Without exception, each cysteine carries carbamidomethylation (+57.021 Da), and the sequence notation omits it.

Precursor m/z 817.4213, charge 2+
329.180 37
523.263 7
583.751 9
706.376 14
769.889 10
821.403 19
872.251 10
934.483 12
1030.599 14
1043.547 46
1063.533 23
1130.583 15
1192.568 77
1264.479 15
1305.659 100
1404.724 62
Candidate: TQVLEELDSAADSKK, probability 99%
Modified residues: none
Chemical formula: C68H116N18O28
Theoretical neutral mass: 1632.8206 Da
Bonds covered: 7 of 14
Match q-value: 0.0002
Measured neutral mass: 1632.828 Da
Fragment annotation: {"329.180": "b3", "523.263": "y10-H2O^2", "706.376": "y7", "821.403": "y8", "934.483": "y9", "1063.533": "y10", "1192.568": "y11", "1305.659": "y12", "1404.724": "y13"}

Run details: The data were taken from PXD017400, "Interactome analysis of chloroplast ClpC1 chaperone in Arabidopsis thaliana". Source species: Arabidopsis thaliana. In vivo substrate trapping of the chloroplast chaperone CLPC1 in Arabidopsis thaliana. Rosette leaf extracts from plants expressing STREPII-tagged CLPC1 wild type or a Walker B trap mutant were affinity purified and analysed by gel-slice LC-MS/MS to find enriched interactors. Sample conditions: material: rosette leaf, StrepTactin affinity eluate. Proteolytic enzyme: trypsin. Instrument = Q Exactive.